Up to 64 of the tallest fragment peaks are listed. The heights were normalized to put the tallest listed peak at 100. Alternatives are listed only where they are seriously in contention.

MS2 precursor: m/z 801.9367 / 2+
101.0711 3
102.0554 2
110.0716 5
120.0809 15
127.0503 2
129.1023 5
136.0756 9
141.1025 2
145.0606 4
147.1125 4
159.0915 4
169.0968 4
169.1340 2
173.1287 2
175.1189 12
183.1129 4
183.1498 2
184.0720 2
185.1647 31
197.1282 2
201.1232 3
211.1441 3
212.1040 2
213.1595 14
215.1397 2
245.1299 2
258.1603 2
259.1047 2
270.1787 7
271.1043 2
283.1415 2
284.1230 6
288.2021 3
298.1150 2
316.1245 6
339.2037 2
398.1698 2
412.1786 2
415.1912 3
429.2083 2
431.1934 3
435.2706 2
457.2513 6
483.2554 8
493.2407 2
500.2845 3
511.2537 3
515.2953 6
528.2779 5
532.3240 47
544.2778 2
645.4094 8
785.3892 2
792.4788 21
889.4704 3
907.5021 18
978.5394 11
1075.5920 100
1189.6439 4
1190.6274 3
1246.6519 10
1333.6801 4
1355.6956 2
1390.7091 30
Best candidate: IVGSGNPADFIPFLR
Reliability: very high, 99%
Runners-up: none in contention
Mods: none
Elemental formula: C75H115N19O20
Calculated monoisotopic mass: 1601.8566 Da
Error: +1.4 ppm
Explained intensity: 82%
Cleavages seen: 13 of 14
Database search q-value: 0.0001
From protein: Cytochrome P450 1A (cyp1a, Q8UW07)
Protein's organism: Danio rerio
Precursor neutral mass: 1601.859 Da
Ions assigned:
175.1189	y1 +R
288.2021	y2 +L
435.2706	y3 +F
532.3240	y4 +P
645.4094	y5 +I
792.4788	y6 +F
907.5021	y7 +D
978.5394	y8 +A
1075.5920	y9 +P
1189.6439	y10 +N
1246.6519	y11 +G
1333.6801	y12 +S
1390.7091	y13 +G
213.1595	b2 +IV
270.1787	b3 +G
528.2779	b6 +SGN
515.2953	y4-NH3
339.2037	b4-H2O
511.2537	b6-NH3
185.1647	a2
500.2845	a6
127.0503	int(GS-H2O)
141.1025	int(PA-CO)
145.0606	int(GS)
169.0968	int(PA)
183.1498	int(IP-CO)
211.1441	int(IP)
212.1040	int(NP)
245.1299	int(PF)
259.1047	int(SGN)
283.1415	int(NPA)
284.1230	int(PAD)
316.1245	int(GSGN)
398.1698	int(NPAD)
431.1934	int(PADF)
544.2778	int(PADFI)
120.0809	immonium F

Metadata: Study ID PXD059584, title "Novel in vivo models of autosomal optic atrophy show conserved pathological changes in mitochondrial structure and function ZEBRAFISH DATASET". This one is from Danio rerio. The digestion used trypsin. Spectrometer: Q Exactive. Peaks come from MaxQuant's processed lists, in which most multiply charged fragments are given as 1+.